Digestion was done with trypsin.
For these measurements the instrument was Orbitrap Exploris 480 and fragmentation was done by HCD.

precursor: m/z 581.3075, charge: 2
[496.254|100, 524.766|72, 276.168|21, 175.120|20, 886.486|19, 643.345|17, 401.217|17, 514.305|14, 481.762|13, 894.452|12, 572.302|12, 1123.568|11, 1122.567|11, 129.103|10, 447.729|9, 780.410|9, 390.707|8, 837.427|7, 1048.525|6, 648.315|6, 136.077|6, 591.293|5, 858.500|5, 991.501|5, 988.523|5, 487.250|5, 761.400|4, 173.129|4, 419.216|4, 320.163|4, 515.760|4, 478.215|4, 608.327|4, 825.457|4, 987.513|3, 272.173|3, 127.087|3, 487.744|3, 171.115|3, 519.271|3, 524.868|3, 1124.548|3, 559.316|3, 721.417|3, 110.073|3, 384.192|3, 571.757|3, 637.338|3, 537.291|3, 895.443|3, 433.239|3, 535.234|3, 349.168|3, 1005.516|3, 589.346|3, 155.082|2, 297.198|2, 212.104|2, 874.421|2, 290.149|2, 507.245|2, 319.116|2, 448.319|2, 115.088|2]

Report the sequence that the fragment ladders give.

The uncharged mass of the precursor at m/z 581.3075 (2+) is 1160.600 Da.

For the y series, read from the C-terminus and start from water plus a proton (19.018):
y1 175.120: +156.102 = R
y3 401.217: +226.097 = a mass that would fit E + P
y4 514.305: +113.088 = L/I
y5 643.345: +129.040 = E
y6 780.410: +137.065 = H
y7 837.427: +57.017 = G
y8 894.452: +57.025 = G
y9 991.501: +97.049 = P
y10 1048.525: +57.024 = G
Going from the last y ion to the whole peptide (MH+): 113.08 = L/I

b series | from N-terminus | start H+ (1.007):
b2 171.115: +170.108 = a mass that would fit A + V, or G + L/I
b? 519.271: +348.156 = residues left unassigned
b? 648.315: +129.044 = E
b? 761.400: +113.085 = L/I
How far from the last b ion to MH+ minus water? 382.20 = residues left unassigned

Putting the steps together: LGPGGHEL<gap 226.097>R. This is not a full sequence. Each L may be isoleucine.

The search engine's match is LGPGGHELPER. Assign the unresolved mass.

PE weighs 226.095, for the gap of 226.097.
The whole peptide comes to 1160.594 Da, against 1160.600 measured.

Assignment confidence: high, 99%
Fragment ions: 110.073 -> immonium H, 127.087 -> GP-CO internal, 155.082 -> GP internal, 171.115 -> b2+, 175.120 -> y1+, 212.104 -> GPG internal, 384.192 -> y3-NH3+, 390.707 -> y6++, 401.217 -> y3+, 419.216 -> y7++, 447.729 -> y8++, 487.250 -> y9-H2O++, 487.744 -> y9-NH3++, 496.254 -> y9++, 514.305 -> y4+, 515.760 -> y10-H2O++, 519.271 -> b6+, 524.766 -> y10++, 572.302 -> precursor-H2O++, 591.293 -> PGGHEL internal, 643.345 -> y5+, 648.315 -> b7+, 761.400 -> b8+, 780.410 -> y6+, 837.427 -> y7+, 894.452 -> y8+, 991.501 -> y9+, 1048.525 -> y10+